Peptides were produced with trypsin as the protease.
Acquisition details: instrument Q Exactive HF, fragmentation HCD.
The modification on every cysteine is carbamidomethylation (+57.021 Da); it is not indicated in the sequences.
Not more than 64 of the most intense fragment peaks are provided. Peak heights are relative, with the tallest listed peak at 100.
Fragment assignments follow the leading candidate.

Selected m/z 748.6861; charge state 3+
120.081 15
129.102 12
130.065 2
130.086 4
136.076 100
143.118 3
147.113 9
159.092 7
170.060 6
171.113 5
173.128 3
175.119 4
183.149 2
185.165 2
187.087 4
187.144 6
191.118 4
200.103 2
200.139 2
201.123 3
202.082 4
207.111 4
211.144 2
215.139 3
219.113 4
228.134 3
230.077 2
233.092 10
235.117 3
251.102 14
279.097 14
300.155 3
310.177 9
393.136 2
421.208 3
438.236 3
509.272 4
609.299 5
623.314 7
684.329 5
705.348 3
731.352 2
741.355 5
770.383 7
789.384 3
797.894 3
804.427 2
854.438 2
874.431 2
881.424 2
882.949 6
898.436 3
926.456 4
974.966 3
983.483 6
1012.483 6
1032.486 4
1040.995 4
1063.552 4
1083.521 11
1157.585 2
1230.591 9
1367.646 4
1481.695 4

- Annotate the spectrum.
  147.113 y1 +K; 310.177 y2 +Y; 438.236 y3 +Q; 509.272 y4 +A; 623.314 y5 +N; 770.383 y6 +F; 898.436 y7 +Q; 1012.483 y8 +N; 1083.521 y9 +A; 1230.591 y10 +F; 1367.646 y11 +H; 684.329 y11++; 1481.695 y12 +N; 741.355 y12++; 797.894 y13++ +I; 854.438 y14++ +L; 882.949 y15++ +G; 926.456 y16++ +S; 983.483 y17++ +N; 1040.995 y18++ +D; 279.097 b2 +YD; 393.136 b3 +N; 129.102 y1-H2O; 130.086 y1-NH3; 421.208 y3-NH3; 881.424 y7-NH3; 789.384 y13-NH3++; 874.431 y15-NH3++; 974.966 y17-NH3++; 1032.486 y18-NH3++; 251.102 a2; 143.118 internal-GL-CO; 171.113 internal-GL; 191.118 internal-FA-CO; 200.103 internal-AQ; 200.139 internal-IN-CO; 202.082 internal-NS; 219.113 internal-FA; 228.134 internal-IN; 230.077 internal-DN; 120.081 imm. F; 136.076 imm. Y

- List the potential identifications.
  1) YDNSGLINHFANQFNAQYK	near certain, 99%